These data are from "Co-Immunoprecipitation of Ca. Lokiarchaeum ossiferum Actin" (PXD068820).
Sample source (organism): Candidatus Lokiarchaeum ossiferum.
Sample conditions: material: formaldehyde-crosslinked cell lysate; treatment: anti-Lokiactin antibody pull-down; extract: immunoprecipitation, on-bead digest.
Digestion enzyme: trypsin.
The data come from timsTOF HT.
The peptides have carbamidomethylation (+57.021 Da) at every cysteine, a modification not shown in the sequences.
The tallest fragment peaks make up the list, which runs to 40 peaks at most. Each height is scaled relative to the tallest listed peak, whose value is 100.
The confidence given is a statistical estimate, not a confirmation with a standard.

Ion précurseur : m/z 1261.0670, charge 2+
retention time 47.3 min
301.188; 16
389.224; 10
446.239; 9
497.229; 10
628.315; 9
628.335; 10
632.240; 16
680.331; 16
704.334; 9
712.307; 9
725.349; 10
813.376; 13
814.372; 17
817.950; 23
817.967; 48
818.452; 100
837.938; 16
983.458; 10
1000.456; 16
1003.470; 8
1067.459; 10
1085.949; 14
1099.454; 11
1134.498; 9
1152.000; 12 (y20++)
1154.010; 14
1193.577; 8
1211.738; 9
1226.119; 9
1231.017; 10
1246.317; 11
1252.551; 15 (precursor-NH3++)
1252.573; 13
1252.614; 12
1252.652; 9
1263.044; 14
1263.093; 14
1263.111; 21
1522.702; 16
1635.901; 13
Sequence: AFKQYANDNGVDGVWTYDDATK[Carbamyl]
Reliability: 0.15
Runners-up: [Carbamyl]-AFKQYANDNGVDGVWTYDDATK 0.10; AFK[Carbamyl]QYANDNGVDGVWTYDDATK 0.10
Measured neutral mass: 2520.119 Da